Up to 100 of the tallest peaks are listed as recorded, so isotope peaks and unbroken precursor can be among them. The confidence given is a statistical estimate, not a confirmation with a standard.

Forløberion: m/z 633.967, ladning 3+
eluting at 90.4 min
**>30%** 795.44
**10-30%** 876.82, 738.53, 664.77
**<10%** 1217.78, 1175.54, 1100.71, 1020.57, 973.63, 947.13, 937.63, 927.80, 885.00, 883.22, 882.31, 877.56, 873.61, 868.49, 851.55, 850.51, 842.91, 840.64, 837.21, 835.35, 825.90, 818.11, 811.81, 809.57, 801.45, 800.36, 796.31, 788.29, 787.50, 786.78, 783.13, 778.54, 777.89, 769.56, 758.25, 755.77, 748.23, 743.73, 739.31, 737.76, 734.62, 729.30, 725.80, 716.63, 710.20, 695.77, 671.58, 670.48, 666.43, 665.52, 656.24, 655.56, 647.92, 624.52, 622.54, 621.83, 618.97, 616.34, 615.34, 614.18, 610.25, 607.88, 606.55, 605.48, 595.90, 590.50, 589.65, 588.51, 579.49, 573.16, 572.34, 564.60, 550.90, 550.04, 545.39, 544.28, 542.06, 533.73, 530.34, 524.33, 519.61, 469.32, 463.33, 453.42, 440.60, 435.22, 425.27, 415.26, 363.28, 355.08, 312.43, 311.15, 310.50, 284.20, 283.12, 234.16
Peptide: FYNFVEYGVDK[Label:13C(6)15N(2)]DTER[Label:13C(6)15N(4)]
Assignment confidence: 99%
Modifications: a heavy SILAC label on K11 and a heavy SILAC label on R15 | Molecular formula: C74[13C]12H120N14[15N]6O28 | Monoisotopic mass: 1898.8806 Da | Matched intensity: 71% | Backbone bonds with an ion: 6 of 14 | Source protein: Serine hydroxymethyltransferase (glyA, A6QIV7) | Protein positions: 135-149 | Organism: Staphylococcus aureus | Observed mass: 1898.879 Da | Stretches of unproven order: Y7-R15
Peak annotations:
a2	283.12
b2	311.15
b3	425.27
y9^2	550.90
b4	572.34
b4 iso1	573.16
y10^2	615.34
y11^2	664.77
y12^2	738.53
y13^2	795.44
y14^2	876.82

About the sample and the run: Derived from Staphylococcus aureus subsp. aureus str. Newman. The peptides result from digestion with trypsin. Fragmentation type: CID. MS2 resolution: low (0.5 m/z tolerance).